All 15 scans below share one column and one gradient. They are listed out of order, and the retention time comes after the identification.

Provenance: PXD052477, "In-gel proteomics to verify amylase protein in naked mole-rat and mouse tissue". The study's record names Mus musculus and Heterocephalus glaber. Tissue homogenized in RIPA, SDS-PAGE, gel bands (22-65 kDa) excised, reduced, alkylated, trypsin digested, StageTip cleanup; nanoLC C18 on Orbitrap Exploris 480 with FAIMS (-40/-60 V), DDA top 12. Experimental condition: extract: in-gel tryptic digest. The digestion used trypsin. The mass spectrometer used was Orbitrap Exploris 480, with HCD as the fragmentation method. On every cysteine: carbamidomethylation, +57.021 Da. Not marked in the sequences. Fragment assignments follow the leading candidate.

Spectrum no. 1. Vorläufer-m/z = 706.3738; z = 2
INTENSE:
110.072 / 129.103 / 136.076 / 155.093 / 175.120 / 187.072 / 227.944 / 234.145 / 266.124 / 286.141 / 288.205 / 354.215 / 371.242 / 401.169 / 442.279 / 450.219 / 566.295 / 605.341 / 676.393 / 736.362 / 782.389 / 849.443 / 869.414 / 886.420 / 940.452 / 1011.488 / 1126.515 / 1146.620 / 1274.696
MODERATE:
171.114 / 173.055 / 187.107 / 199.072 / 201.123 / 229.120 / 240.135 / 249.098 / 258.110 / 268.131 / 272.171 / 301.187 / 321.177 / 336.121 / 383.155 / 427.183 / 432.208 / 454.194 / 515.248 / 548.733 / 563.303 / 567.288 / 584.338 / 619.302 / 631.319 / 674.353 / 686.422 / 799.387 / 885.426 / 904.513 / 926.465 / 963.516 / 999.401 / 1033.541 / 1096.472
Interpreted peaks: 110.072 = imm. H, 129.103 = y_1-H2O, 234.145 = y_2, 249.098 = b_2-NH3, 266.124 = b_2, 321.177 = y_3, 432.208 = y_4-H2O, 450.219 = y_4, 563.303 = y_5, 676.393 = y_6, 736.362 = b_6, 849.443 = b_7, 1033.541 = y_9, 1146.620 = y_10
ID: HQIEDLIIESSK
Confidence: 0.99
RT (min): 38.3

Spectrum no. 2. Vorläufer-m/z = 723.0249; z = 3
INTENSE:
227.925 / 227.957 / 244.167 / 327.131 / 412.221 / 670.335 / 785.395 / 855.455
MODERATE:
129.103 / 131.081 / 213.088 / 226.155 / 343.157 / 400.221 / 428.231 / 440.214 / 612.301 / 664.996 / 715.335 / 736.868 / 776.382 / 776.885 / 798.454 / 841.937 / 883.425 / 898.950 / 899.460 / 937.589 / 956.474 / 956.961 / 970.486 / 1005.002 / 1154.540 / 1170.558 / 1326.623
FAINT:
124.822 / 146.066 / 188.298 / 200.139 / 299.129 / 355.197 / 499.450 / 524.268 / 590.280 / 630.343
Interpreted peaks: 129.103 = y_1-H2O, 131.081 = a_2, 200.139 = int KA, 213.088 = int PD, 226.155 = y_2-H2O, 244.167 = y_2, 327.131 = int PDN, 355.197 = y_3-H2O, 400.221 = int PSSK, 412.221 = int NLPS, 428.231 = y_8^2, 440.214 = int PDNL, 590.280 = b_12-H2O^2, 630.343 = y_5, 670.335 = y_19^3, 736.868 = y_14^2, 776.382 = y_15-H2O^2, 776.885 = y_15-NH3^2, 785.395 = y_15^2, 841.937 = y_16^2, 855.455 = y_8, 898.950 = y_17^2, 956.474 = y_18^2, 970.486 = y_9, 1005.002 = y_19^2, 1170.558 = y_11
ID: ASPDNLPSSKAEDGPAKEEPK
Confidence: 0.99
RT (min): 19.5

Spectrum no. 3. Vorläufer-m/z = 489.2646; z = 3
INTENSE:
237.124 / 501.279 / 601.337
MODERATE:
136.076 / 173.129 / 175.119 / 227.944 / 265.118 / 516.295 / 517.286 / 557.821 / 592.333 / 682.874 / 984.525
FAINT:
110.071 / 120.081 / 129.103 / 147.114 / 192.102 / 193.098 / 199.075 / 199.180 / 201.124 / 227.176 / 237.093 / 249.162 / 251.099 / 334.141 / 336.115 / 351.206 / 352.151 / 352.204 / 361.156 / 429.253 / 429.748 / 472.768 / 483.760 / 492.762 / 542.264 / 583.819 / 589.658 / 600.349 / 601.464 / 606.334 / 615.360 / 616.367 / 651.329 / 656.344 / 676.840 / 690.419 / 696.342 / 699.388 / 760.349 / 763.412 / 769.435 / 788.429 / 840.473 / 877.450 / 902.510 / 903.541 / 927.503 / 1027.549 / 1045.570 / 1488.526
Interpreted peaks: 136.076 = imm. Y, 173.129 = int SL-CO, 175.119 = y_1, 201.124 = int SL, 237.124 = a_2, 265.118 = b_2, 334.141 = b_3-H2O, 352.151 = b_3, 429.253 = y_8^2, 472.768 = y_9^2, 492.762 = y_10-NH3^2, 501.279 = y_10^2, 557.821 = y_11^2, 592.333 = y_12-H2O^2, 601.337 = y_12^2, 656.344 = y_6-NH3, 682.874 = y_13^2, 769.435 = y_7-NH3, 840.473 = y_8-NH3, 927.503 = y_9-NH3, 984.525 = y_10-NH3
ID: TYSLGSALRPSASR
Confidence: 0.99
RT (min): 32.7

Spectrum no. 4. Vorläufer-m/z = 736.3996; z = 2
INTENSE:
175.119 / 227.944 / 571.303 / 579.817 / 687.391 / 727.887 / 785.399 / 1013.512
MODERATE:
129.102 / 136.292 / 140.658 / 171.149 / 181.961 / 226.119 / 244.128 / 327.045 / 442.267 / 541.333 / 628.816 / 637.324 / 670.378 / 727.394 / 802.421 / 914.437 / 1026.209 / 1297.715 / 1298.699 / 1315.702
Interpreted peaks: 171.149 = a_2, 175.119 = y_1, 244.128 = int DK, 442.267 = b_4, 541.333 = b_5, 571.303 = y_9-NH3^2, 579.817 = y_9^2, 628.816 = y_10-NH3^2, 637.324 = y_10^2, 670.378 = b_6, 687.391 = y_5, 727.394 = precursor-H2O^2, 727.887 = precursor-NH3^2, 785.399 = b_7, 802.421 = y_6, 914.437 = b_8, 1013.512 = b_9
ID: VVDKVEDEVQRR
Confidence: 0.99
RT (min): 19.1

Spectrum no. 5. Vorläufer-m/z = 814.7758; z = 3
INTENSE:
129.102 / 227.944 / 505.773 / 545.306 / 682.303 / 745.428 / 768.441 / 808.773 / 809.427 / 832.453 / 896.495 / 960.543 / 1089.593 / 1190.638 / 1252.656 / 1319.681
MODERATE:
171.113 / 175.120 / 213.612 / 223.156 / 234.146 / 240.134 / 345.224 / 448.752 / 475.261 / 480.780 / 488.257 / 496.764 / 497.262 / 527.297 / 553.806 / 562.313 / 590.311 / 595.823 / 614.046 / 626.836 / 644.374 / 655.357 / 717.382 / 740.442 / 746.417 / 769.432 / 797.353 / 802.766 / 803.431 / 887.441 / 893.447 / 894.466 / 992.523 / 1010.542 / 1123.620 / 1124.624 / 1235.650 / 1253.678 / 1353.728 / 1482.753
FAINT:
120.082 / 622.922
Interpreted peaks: 171.113 = int VA, 175.120 = y_1, 345.224 = y_3, 448.752 = b_7^2, 480.780 = y_9^2, 496.764 = b_8-H2O^2, 497.262 = b_8-NH3^2, 505.773 = b_8^2, 527.297 = b_4, 545.306 = y_5, 553.806 = b_9-NH3^2, 562.313 = b_9^2, 595.823 = y_11^2, 626.836 = b_10^2, 644.374 = y_6, 655.357 = b_5, 740.442 = a_6, 745.428 = y_7, 768.441 = b_6, 808.773 = precursor-H2O^3, 832.453 = y_8, 894.466 = y_16^2, 896.495 = b_7, 960.543 = y_9, 992.523 = b_8-H2O, 1010.542 = b_8, 1089.593 = y_10, 1123.620 = b_9, 1124.624 = b_9+i, 1190.638 = y_11, 1235.650 = b_10-NH3, 1252.656 = b_10, 1319.681 = y_12, 1353.728 = b_11, 1482.753 = b_12
ID: QLREQIQNLETEKSTVAEAVR
Confidence: 0.90
RT (min): 37.3

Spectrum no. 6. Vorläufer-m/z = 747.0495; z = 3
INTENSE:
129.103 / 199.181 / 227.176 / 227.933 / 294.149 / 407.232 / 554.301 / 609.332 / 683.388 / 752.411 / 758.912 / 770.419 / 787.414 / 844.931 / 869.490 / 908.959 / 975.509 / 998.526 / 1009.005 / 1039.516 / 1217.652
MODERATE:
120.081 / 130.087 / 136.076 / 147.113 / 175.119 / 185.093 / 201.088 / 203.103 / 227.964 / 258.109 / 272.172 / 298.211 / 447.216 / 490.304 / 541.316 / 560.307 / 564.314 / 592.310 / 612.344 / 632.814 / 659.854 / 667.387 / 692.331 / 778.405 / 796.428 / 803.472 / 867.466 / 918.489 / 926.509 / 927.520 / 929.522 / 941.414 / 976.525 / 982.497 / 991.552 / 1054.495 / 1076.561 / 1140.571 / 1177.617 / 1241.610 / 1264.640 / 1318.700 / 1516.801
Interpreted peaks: 120.081 = imm. F, 129.103 = y_1-H2O, 130.087 = y_1-NH3, 147.113 = y_1, 272.172 = a_3, 294.149 = y_2, 407.232 = y_3, 490.304 = y_4-CH4SO, 541.316 = b_5, 554.301 = y_4, 592.310 = b_12-NH3^2, 612.344 = b_6, 667.387 = y_5, 683.388 = b_7, 752.411 = b_8-H2O, 770.419 = b_8, 796.428 = y_6, 803.472 = y_7-CH4SO, 867.466 = y_7, 869.490 = b_9, 982.497 = y_8, 998.526 = b_10, 1039.516 = y_9, 1076.561 = y_10-CH4SO, 1140.571 = y_10, 1177.617 = y_11-CH4SO, 1241.610 = y_11
ID: KNGQLAASVETTGDAELFLM[Oxidation]K
Confidence: 0.99
Further peaks fit a co-eluting peptide: DGKDYIFEVM[Oxidation]DCSM[Oxidation]PLIGEHQAEDR/4 at m/z 747.58, with 175.119 = y_1, 692.331 = b_6, 941.414 = y_8, 1054.495 = y_9, 1264.640 = y_11
RT (min): 42.0

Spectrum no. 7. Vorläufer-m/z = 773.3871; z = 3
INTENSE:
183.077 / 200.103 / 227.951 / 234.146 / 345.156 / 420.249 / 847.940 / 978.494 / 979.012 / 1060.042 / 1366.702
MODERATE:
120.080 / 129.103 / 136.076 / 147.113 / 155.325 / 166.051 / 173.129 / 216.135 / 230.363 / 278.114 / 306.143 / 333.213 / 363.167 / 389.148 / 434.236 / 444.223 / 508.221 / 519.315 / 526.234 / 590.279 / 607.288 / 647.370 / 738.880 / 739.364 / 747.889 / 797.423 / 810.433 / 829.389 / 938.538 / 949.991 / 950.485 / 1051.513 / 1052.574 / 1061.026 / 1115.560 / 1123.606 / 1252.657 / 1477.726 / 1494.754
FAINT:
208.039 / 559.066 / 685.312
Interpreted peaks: 120.080 = imm. F, 129.103 = y_1-H2O, 136.076 = imm. Y, 147.113 = y_1, 183.077 = b_2-NH3, 200.103 = b_2, 216.135 = y_2-H2O, 234.146 = y_2, 278.114 = int YGG, 306.143 = int GFT, 333.213 = y_3, 345.156 = b_3-H2O, 363.167 = b_3, 420.249 = y_4, 519.315 = y_5, 647.370 = y_6, 738.880 = y_13-H2O^2, 739.364 = y_13-NH3^2, 747.889 = y_13^2, 797.423 = y_14^2, 810.433 = y_7, 847.940 = y_15^2, 938.538 = y_8, 949.991 = y_17^2, 950.485 = y_17^2+i, 978.494 = y_18^2, 1051.513 = y_19-NH3^2, 1052.574 = y_9, 1060.042 = y_19^2, 1115.560 = y_20-NH3^2, 1123.606 = y_10, 1252.657 = y_11, 1366.702 = y_12, 1477.726 = y_13-NH3, 1494.754 = y_13
ID: AQYGGFTVQNEANKYQVSVSK
Confidence: 0.99
RT (min): 36.7

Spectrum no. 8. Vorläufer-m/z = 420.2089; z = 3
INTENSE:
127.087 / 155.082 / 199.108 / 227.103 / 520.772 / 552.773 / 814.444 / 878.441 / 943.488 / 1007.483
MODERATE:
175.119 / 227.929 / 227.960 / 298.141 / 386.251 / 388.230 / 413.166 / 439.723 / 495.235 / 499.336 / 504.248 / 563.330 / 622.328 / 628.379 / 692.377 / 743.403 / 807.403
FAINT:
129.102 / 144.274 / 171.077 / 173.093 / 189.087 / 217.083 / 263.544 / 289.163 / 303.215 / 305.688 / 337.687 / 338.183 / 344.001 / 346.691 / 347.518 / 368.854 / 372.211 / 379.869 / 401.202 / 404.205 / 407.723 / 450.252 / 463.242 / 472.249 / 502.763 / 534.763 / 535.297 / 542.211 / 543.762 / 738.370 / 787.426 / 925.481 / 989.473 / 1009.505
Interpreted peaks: 127.087 = a_2, 155.082 = b_2, 175.119 = y_1, 199.108 = int PE-CO, 227.103 = int PE, 298.141 = int PEA, 303.215 = y_2, 337.687 = y_5-H2O^2, 338.183 = y_5-NH3^2, 346.691 = y_5^2, 386.251 = y_3-CH4SO, 401.202 = y_10^3, 404.205 = y_6^2, 407.723 = y_7-CH4SO^2, 413.166 = int PEAD, 439.723 = y_7^2, 450.252 = y_3, 472.249 = y_8-CH4SO^2, 495.235 = y_8-H2O^2, 499.336 = y_4-CH4SO, 504.248 = y_8^2, 520.772 = y_9-CH4SO^2, 542.211 = int PEADE, 543.762 = y_9-H2O^2, 552.773 = y_9^2, 563.330 = y_4, 628.379 = y_5-CH4SO, 692.377 = y_5, 743.403 = y_6-CH4SO, 807.403 = y_6, 814.444 = y_7-CH4SO, 878.441 = y_7, 943.488 = y_8-CH4SO, 989.473 = y_8-H2O, 1007.483 = y_8
ID: GPPEADELM[Oxidation]KR
Confidence: 0.99
Further peaks fit a co-eluting peptide: TDSFVGGR/2 at m/z 419.71, with 217.083 = b_2, 289.163 = y_3, 388.230 = y_4, 535.297 = y_5, 622.328 = y_6
RT (min): 19.7

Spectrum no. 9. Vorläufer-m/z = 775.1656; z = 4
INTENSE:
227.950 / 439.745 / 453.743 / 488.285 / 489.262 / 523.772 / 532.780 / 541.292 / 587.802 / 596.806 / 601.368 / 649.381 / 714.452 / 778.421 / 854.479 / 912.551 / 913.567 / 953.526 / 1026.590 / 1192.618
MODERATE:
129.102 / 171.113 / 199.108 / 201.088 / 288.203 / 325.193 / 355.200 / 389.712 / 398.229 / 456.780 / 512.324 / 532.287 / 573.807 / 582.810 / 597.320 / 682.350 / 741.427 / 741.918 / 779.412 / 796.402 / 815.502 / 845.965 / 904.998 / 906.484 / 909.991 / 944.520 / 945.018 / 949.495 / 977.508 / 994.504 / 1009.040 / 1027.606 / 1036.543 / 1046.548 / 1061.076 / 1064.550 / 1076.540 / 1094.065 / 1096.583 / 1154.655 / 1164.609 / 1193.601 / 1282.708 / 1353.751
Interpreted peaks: 171.113 = int PT-CO, 199.108 = int PT, 201.088 = int AE, 288.203 = y_2, 325.193 = b_5^2, 355.200 = int PEK, 389.712 = b_6^2, 453.743 = b_7^2, 456.780 = y_8^2, 488.285 = y_4, 489.262 = b_8^2, 512.324 = b_4, 523.772 = b_9-H2O^2, 532.780 = b_9^2, 587.802 = b_10-H2O^2, 596.806 = b_10^2, 601.368 = y_5, 649.381 = b_5, 682.350 = int PEKAQQ, 714.452 = y_6, 741.427 = y_13^2, 778.421 = b_6, 815.502 = y_7, 845.965 = y_15-NH3^2, 854.479 = y_15^2, 904.998 = y_16^2, 906.484 = b_7, 912.551 = y_8, 944.520 = y_17-H2O^2, 945.018 = y_17-NH3^2, 953.526 = y_17^2, 977.508 = b_8, 1009.040 = y_18-NH3^2, 1026.590 = y_9, 1036.543 = b_18^2, 1046.548 = b_9-H2O, 1061.076 = y_19^2, 1064.550 = b_9, 1096.583 = y_20^2, 1154.655 = y_10, 1164.609 = a_10, 1192.618 = b_10, 1282.708 = y_11, 1353.751 = y_12
ID: LRLEHEQASQPTPEKAQQNPTLLAELR
Confidence: 0.99
RT (min): 37.9

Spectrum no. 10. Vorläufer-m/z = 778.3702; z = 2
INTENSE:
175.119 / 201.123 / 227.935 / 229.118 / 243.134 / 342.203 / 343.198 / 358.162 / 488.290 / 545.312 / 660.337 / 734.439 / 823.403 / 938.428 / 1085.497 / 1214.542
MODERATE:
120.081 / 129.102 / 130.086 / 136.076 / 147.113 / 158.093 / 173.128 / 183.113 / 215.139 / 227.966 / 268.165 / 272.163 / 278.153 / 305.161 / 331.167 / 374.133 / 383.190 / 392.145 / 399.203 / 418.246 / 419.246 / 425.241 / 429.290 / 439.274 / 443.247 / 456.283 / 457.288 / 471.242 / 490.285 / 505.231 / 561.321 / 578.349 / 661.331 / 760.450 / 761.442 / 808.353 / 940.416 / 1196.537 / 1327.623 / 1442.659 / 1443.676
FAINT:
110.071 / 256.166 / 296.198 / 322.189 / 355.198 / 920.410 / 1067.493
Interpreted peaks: 120.081 = imm. F, 129.102 = y_1-H2O, 130.086 = y_1-NH3, 136.076 = imm. Y, 147.113 = y_1, 201.123 = a_2, 215.139 = int LE-CO, 229.118 = b_2, 243.134 = int LE, 268.165 = int GPL, 278.153 = y_2, 342.203 = b_3, 358.162 = int DLE, 374.133 = int EFD-H2O, 383.190 = int DGPL, 392.145 = int EFD, 399.203 = int GPLM, 443.247 = a_4, 471.242 = b_4, 488.290 = y_4, 505.231 = int DLEF, 545.312 = y_5, 660.337 = y_6, 823.403 = y_7, 920.410 = y_8-H2O, 938.428 = y_8, 1067.493 = y_9-H2O, 1085.497 = y_9, 1196.537 = y_10-H2O, 1214.542 = y_10, 1327.623 = y_11, 1442.659 = y_12
ID: IDLEFDYDGPLMK
Confidence: 0.99
RT (min): 47.6

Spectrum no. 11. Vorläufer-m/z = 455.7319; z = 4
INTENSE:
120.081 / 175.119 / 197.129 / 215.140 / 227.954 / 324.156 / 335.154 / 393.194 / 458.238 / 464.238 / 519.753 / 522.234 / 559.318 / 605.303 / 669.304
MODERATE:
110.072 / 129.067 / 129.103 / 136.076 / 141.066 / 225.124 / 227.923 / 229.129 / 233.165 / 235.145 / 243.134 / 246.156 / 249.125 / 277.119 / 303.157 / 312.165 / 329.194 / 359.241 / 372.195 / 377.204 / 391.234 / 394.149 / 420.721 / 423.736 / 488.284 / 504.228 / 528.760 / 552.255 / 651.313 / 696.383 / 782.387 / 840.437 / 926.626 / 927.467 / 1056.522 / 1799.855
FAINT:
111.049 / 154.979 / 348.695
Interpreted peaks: 110.072 = imm. H, 136.076 = imm. Y, 175.119 = y_1, 229.129 = y_2-NH3, 246.156 = y_2, 348.695 = y_6^2, 359.241 = y_3, 377.204 = y_7^2, 391.234 = int KYV, 420.721 = y_8^2, 464.238 = y_9^2, 488.284 = y_4, 519.753 = y_10-H2O^2, 528.760 = y_10^2, 552.255 = b_4, 559.318 = y_5, 651.313 = b_5, 696.383 = y_6, 840.437 = y_8, 927.467 = y_9, 1056.522 = y_10
ID: MEKYVIESSGHAELAR
Confidence: 0.99
RT (min): 27.7

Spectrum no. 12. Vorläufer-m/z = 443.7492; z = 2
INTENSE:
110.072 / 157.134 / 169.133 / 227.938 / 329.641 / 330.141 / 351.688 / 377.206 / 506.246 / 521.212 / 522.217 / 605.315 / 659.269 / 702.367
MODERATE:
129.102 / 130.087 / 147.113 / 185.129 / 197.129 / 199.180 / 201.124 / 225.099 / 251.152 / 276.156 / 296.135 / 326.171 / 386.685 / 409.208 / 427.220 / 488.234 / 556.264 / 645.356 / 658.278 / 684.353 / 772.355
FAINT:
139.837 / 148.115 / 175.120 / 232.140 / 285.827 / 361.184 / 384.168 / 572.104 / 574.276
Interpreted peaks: 129.102 = y_1-H2O, 130.087 = y_1-NH3, 147.113 = y_1, 148.115 = y_1+i, 157.134 = a_2, 169.133 = int PV-CO, 185.129 = b_2, 197.129 = int PV, 276.156 = y_2, 326.171 = int PVE, 351.688 = y_6^2, 377.206 = y_3, 427.220 = int PVET, 488.234 = y_4-H2O, 506.246 = y_4, 556.264 = int PVETE, 605.315 = y_5, 684.353 = y_6-H2O, 702.367 = y_6
ID: ALPVETEK
Confidence: 0.99
RT (min): 21.8

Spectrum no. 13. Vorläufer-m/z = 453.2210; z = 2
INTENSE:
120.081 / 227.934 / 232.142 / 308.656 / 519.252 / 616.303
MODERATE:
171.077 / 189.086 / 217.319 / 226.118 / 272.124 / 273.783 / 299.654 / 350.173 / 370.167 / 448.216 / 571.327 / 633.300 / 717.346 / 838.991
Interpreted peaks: 171.077 = b_2-H2O, 189.086 = b_2, 232.142 = y_2, 272.124 = b_3-H2O, 299.654 = y_6-H2O^2, 308.656 = y_6^2, 350.173 = y_7-H2O^2, 448.216 = y_4, 519.252 = y_5, 616.303 = y_6, 717.346 = y_7
ID: STTPATDGR
Confidence: 0.99
RT (min): 8.5

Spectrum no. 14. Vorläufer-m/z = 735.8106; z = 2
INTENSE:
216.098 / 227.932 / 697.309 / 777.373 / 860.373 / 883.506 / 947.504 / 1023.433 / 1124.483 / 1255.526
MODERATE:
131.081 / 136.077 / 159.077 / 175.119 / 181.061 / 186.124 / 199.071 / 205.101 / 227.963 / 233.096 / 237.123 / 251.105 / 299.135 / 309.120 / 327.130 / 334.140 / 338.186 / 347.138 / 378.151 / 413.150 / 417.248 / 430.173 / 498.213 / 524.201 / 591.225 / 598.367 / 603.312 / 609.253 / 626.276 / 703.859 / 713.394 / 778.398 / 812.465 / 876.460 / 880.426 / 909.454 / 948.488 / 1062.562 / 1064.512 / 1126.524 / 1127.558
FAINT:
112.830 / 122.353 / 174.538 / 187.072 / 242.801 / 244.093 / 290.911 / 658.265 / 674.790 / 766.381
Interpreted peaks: 136.077 = imm. Y, 175.119 = y_1, 199.071 = b_2-NH3, 205.101 = int MT-CO, 216.098 = b_2, 233.096 = int MT, 338.186 = y_2, 347.138 = b_3, 430.173 = b_4-H2O, 498.213 = y_3, 626.276 = y_4, 697.309 = y_5, 860.373 = y_6, 1023.433 = y_7, 1124.483 = y_8, 1255.526 = y_9
ID: SQMTYYAQCYR
Confidence: 0.99
RT (min): 29.7

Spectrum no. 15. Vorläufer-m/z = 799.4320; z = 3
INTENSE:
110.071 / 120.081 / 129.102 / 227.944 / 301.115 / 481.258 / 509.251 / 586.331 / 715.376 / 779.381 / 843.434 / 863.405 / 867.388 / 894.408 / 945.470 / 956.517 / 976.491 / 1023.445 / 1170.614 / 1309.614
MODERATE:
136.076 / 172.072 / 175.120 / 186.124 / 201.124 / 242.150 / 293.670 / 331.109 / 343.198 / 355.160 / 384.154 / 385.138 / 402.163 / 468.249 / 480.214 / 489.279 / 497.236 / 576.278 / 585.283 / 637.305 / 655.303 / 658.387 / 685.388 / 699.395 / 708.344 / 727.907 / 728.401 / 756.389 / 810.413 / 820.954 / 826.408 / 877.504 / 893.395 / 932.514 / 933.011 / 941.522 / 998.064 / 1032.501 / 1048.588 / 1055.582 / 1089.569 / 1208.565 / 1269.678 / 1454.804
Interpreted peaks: 172.072 = b_2, 175.120 = y_1, 186.124 = int GK, 201.124 = int IS, 242.150 = int LQ, 293.670 = y_6^2, 301.115 = b_3, 343.198 = int TLQ, 355.160 = int QEP, 384.154 = b_4-H2O, 385.138 = b_4-NH3, 402.163 = b_4, 468.249 = int IQEP, 489.279 = y_5, 497.236 = b_5-H2O, 586.331 = y_6, 699.395 = y_13^2, 715.376 = y_7, 727.907 = y_14^2, 756.389 = b_7, 820.954 = y_16^2, 843.434 = b_8, 877.504 = y_17^2, 932.514 = y_18-H2O^2, 933.011 = y_18-NH3^2, 941.522 = y_18^2, 956.517 = y_9, 998.064 = y_19^2, 1048.588 = y_20^2, 1055.582 = y_10, 1170.614 = y_11, 1269.678 = y_12, 1454.804 = y_14
ID: NGETLQISVGKVDVIQEPGLSGR
Confidence: 0.99
RT (min): 43.5